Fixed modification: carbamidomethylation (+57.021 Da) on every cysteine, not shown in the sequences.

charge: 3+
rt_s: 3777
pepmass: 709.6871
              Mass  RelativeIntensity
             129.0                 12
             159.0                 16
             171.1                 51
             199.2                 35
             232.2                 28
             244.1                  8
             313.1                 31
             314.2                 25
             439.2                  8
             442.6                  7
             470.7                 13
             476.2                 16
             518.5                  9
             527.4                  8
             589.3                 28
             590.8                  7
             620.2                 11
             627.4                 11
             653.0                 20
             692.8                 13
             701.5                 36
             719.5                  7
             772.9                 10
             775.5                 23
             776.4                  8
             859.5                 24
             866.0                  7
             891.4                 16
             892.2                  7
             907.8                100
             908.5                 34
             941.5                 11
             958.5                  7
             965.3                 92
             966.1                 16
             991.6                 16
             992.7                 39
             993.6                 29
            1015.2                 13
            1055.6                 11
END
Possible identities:
1. VVDPTAGRDAVGDVWIEDGR, 90%
Modifications: none | Calculated monoisotopic mass: 2126.0392 Da | Matched intensity: 48% | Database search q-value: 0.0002 | From protein: Formylmethanofuran dehydrogenase subunit A (Mext_1826, A0ABF7PFH0) | Order not fixed by the main ion series: P4-A6, G7-D13, G19-R20
Identified fragments:
- 907.8: y17++
- 965.3: y18++
- 171.1: a2
- 199.2: b2
- 589.3: y5
- 232.2: y2
- 775.5: y6
- 891.4: b17++
- 476.2: y4
- 627.4: b13++
- 772.9: y14++
- 776.4: y6 iso1

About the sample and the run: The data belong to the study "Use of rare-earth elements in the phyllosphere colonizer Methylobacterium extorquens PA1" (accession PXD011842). This sample is of Methylorubrum extorquens PA1 origin. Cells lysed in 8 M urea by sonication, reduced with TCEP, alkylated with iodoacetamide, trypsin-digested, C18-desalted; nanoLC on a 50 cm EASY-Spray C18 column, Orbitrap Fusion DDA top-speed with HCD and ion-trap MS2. The sample: strain: PA1; material: bacterial cells; setting: in planta (Arabidopsis thaliana phyllosphere). Protease for the digest: trypsin. Setup: Orbitrap Fusion, HCD. Low-resolution MS/MS; allow 0.5 m/z on fragment masses.